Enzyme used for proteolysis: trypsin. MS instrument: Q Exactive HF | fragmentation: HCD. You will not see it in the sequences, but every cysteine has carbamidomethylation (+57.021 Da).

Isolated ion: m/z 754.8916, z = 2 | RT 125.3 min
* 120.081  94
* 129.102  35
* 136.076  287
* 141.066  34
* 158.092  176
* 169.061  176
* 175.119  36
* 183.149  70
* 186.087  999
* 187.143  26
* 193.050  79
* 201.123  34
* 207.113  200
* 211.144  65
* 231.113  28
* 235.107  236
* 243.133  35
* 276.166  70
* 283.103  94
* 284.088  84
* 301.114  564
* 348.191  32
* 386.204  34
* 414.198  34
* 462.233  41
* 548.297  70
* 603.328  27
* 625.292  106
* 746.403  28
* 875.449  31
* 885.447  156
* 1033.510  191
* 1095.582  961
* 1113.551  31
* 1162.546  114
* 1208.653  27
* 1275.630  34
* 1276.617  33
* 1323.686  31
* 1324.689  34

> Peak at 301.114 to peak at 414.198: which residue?
Gap: 113.084 | Match: leucine or isoleucine (L/I) | Residue mass: 113.084

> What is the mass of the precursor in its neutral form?
Applying (m/z − 1.00728) × 2 yields 1507.769 Da.

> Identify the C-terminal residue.
That is arginine (R).

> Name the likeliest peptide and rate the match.
NAN[Deamidated]IPIFLYGETR
Est. probability: 99%

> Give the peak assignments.
m/z 175.119: y1
m/z 276.166: y2
m/z 462.233: y4
m/z 625.292: y5
m/z 885.447: y7
m/z 1095.582: y9
m/z 548.297: y9(2+)
m/z 1208.653: y10
m/z 1323.686: y11
m/z 186.087: b2
m/z 301.114: b3
m/z 414.198: b4
m/z 169.061: b2-NH3
m/z 283.103: b3-H2O
m/z 284.088: b3-NH3
m/z 158.092: a2
m/z 386.204: a4
m/z 183.149: int(IP-CO)
m/z 211.144: int(IP)
m/z 120.081: imm. F
m/z 136.076: imm. Y
m/z 1324.689: y11 13C